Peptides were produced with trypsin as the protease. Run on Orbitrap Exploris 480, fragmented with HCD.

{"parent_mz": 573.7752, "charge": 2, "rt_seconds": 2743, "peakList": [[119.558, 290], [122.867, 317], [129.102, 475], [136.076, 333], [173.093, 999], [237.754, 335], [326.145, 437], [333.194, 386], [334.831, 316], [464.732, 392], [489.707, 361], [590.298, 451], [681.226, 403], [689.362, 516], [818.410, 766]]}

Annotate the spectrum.
y2 +WK at 333.194, y4 +EQ at 590.298, y5 +V at 689.362, y6 +E at 818.410, y1-H2O at 129.102, y7-H2O++ at 464.732, a2 at 173.093

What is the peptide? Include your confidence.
{"AEQEVEQWK": "99%"}

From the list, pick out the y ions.
y2, y4, y5 and y6.

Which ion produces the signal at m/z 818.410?
m/z 818.410 is due to y6, that is, the last 6 residues (EVEQWK), charge 1+.

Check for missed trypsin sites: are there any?
No site was missed.

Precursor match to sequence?
The calculated m/z is 573.7749, so the error is +0.5 ppm.